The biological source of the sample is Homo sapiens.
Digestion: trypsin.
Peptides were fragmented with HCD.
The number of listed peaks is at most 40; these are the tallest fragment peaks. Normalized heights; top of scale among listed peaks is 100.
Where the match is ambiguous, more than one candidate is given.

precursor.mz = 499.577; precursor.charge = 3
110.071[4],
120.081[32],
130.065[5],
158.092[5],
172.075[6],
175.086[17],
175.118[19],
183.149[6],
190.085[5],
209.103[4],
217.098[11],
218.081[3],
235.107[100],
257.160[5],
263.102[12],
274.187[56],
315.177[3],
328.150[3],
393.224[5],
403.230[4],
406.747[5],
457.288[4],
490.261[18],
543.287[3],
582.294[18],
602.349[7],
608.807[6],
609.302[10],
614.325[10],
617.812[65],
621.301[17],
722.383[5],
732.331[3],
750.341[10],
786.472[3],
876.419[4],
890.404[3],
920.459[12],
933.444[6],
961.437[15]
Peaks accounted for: 120.081: immonium F, 158.092: y(1)-NH3, 175.118: y(1), 235.107: a(2), 257.160: y(2)-NH3, 263.102: b(2), 274.187: y(2), 315.177: int. ASR, 403.230: y(3), 490.261: y(4), 582.294: y(10)++, 608.807: y(11)-H2O++, 609.302: y(11)-NH3++, 617.812: y(11)++, 621.301: y(5), 732.331: y(6)-H2O, 750.341: y(6), 876.419: b(8)
Ranking:
1. DFASRGIEMSEVR (very strong, 99%)
Theoretical neutral mass: 1495.7089 Da
Explained intensity: 73%
Bond coverage: 8 of 12
Species: Homo sapiens
Residues the ladder does not order: D1-F2, S4-I7